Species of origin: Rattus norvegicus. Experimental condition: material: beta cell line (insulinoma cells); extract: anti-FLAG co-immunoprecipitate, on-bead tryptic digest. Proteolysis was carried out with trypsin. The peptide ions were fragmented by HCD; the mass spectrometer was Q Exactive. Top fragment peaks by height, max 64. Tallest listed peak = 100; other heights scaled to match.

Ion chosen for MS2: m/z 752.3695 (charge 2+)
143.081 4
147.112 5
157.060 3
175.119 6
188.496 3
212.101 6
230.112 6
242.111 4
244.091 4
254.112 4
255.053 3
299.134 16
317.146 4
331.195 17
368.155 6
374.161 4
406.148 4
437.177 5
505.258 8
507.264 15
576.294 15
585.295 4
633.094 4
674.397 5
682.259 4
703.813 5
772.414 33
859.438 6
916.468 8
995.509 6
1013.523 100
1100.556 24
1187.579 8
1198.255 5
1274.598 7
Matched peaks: 147.112 y1+ +K | 331.195 y3+ +PS | 505.258 y5+ +SS | 576.294 y6+ +A | 772.414 y8+ +PV | 859.438 y9+ +S | 916.468 y10+ +G | 1013.523 y11+ +P | 507.264 y11++ | 1100.556 y12+ +S | 1187.579 y13+ +S | 1274.598 y14+ +S | 143.081 b2+ +AA | 230.112 b3+ +S | 317.146 b4+ +S | 995.509 y11-H2O+ | 585.295 y13-H2O++ | 212.101 b3-H2O+ | 299.134 b4-H2O+ | 242.111 int SPG
Sequence: AASSSSPGSPVASSPSK (prob. 0.99)
Monoisotopic mass: 1502.7213 Da
Error: +2.1 ppm
Cleavages seen: 12 of 16
Protein: Golgi brefeldin A resistant guanine nucleotide exchange factor 1 (Gbf1, F1M8X9)
Position in protein: 1779-1795
Species: Rattus norvegicus